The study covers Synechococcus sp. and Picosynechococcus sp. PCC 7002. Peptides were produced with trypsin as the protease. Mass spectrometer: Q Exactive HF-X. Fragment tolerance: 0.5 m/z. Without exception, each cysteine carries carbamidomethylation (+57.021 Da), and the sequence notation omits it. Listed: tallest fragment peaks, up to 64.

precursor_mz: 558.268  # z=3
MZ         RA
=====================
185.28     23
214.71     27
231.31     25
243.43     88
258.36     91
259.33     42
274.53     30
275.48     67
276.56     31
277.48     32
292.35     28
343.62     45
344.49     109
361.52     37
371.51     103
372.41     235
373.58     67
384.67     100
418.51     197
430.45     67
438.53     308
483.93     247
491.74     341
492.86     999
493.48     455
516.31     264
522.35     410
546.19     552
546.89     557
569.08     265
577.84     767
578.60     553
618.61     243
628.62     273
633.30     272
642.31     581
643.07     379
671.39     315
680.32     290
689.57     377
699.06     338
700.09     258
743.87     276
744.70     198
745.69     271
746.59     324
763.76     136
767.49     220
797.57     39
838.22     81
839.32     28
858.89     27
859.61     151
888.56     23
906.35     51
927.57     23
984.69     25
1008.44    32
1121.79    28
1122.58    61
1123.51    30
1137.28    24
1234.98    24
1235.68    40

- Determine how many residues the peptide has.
  Peptide length = 14 residues.

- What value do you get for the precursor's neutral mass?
  1671.782 Da; that is (m/z − 1.00728) times 3.

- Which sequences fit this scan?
  #1 EFIEGLGCSELYQK | 99%

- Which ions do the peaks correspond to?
  492.86	y8++
577.84	y10++
642.31	y11++
689.57	b6
699.06	y12++
746.59	b7
438.53	y3
680.32	y5
569.08	y10-H2O++
483.93	y8-H2O++
618.61	b11++
372.41	b3-H2O
767.49	y6
763.76	y13-H2O++ or b13++
384.67	y6++
258.36	y2-NH3
275.48	y2
373.58	b3-H2O M+1
1122.58	b10
1235.68	b11
277.48	b2
1123.51	b10 M+1
984.69	y8
927.57	y7
888.56	b8-H2O

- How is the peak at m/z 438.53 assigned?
  Peak m/z 438.53 -> y3: the last 3 residues (YQK), charge 1+.

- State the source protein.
  Phycobiliprotein ApcE (apcE, O68973, Picosynechococcus sp.), residues 768 to 781.